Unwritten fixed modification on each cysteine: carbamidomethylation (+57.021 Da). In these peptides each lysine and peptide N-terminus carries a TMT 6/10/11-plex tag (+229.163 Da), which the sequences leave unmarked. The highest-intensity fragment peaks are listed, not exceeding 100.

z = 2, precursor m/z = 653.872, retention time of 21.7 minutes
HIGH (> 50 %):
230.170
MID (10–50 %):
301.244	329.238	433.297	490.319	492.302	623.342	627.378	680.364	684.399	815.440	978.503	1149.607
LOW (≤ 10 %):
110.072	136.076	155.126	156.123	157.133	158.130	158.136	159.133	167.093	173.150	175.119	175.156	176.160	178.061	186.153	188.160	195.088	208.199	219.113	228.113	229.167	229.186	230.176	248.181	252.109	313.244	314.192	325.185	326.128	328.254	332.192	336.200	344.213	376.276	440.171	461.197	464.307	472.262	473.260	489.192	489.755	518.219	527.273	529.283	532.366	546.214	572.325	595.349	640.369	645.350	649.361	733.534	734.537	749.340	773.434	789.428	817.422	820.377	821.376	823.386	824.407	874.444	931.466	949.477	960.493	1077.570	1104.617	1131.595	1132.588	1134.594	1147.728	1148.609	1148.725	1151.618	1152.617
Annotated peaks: {"376.276": "y1", "433.297": "y2", "490.319": "y3", "627.378": "y4", "314.192": "y4++", "684.399": "y5", "815.440": "y6", "978.503": "y7", "489.755": "y7++", "329.238": "b1", "492.302": "b2", "623.342": "b3", "680.364": "b4", "817.422": "b5", "874.444": "b6", "931.466": "b7", "301.244": "a1", "464.307": "a2", "595.349": "a3", "789.428": "a5", "167.093": "int. GH-CO", "195.088": "int. GH", "252.109": "int. GHG", "326.128": "int. MGH", "489.192": "int. YMGH", "110.072": "imm H", "136.076": "imm Y", "230.170": "tag ion"}
Ranking:
  VYMGHGGK: 0.99
Molecular formula: C53[13C]8H97N13[15N]2O14S
Matched intensity: 71%
Protein: Cytosolic non-specific dipeptidase (CNDP2, Q96KP4)
Residues: 376-383
Organism: Homo sapiens
Neutral mass: 1305.729 Da
Order not fixed by the main ion series: none

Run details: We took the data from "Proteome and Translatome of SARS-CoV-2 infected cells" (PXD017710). The sample analysed here came from Homo sapiens. The sample: run type: fraction series; material: cells; fraction: 6. The enzyme used for digestion was trypsin. For these measurements the instrument was Q Exactive HF and fragmentation was done by HCD.